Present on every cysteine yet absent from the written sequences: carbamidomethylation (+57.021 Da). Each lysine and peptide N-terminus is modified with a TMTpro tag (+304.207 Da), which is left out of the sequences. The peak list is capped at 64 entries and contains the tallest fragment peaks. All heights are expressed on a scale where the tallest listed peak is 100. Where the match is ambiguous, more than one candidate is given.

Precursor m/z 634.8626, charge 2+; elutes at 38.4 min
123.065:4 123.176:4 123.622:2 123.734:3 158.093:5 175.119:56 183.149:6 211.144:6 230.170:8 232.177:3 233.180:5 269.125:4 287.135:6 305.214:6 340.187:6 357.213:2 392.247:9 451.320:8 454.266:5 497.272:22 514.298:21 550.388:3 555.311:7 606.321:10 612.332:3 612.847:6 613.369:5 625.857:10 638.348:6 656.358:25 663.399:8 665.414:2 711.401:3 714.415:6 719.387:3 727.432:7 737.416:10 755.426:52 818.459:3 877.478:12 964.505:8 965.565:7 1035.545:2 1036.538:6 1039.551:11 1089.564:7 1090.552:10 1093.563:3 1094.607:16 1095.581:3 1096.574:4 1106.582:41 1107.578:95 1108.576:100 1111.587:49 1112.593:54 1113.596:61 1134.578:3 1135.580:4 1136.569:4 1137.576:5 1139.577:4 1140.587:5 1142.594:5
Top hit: SYTVPLER
Probability: 0.99
Mods: only the fixed ones
Chemical formula: C51[13C]7H94N12[15N]2O17
Share of listed intensity explained: 33%
Bonds covered: 6 of 7
From protein: Ataxin-2 (Atxn2, O70305)
Taxon: Mus musculus
Ions assigned:
m/z 158.093: y1-NH3
m/z 175.119: y1
m/z 287.135: y2-NH3
m/z 305.214: intact tag
m/z 340.187: int PLE
m/z 392.247: b1
m/z 497.272: y4-NH3
m/z 514.298: y4
m/z 555.311: b2
m/z 613.369: y5
m/z 625.857: precursor-H2O++
m/z 638.348: b3-H2O
m/z 656.358: b3
m/z 714.415: y6
m/z 727.432: a4
m/z 737.416: b4-H2O
m/z 755.426: b4
m/z 877.478: y7
m/z 965.565: b6
m/z 1094.607: b7

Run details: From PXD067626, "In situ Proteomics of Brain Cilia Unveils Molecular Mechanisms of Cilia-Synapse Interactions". The sample was taken from Mus musculus. Conditions of this sample: extract: streptavidin-enriched biotinylated proteins; fraction: fraction 4. The protease here was trypsin. Fragmented by HCD.